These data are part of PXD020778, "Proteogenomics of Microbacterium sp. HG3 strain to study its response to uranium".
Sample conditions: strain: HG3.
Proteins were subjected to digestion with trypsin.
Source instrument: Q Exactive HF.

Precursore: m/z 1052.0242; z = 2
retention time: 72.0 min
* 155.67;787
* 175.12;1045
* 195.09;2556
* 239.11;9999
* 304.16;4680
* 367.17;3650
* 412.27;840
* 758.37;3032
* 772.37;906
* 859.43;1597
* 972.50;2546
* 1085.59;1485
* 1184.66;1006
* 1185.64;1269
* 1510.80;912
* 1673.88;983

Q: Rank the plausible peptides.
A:
* THQYELM[Oxidation]VILTPEIDER [confident]

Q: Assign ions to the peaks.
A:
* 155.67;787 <?>
* 175.12;1045 <y1>
* 195.09;2556 <?>
* 239.11;9999 <b2>
* 304.16;4680 <y2>
* 367.17;3650 <b3>
* 412.27;840 <?>
* 758.37;3032 <y6>
* 772.37;906 <b6>
* 859.43;1597 <y7>
* 972.50;2546 <y8>
* 1085.59;1485 <y9>
* 1184.66;1006 <y10>
* 1185.64;1269 <?>
* 1510.80;912 <?>
* 1673.88;983 <?>

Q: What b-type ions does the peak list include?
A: b2, b3 and b6.

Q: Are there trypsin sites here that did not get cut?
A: The peptide contains none.

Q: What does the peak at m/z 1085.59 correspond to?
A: The peak at m/z 1085.59 is the ion y9, which here means the last 9 residues (ILTPEIDER), charge 1+.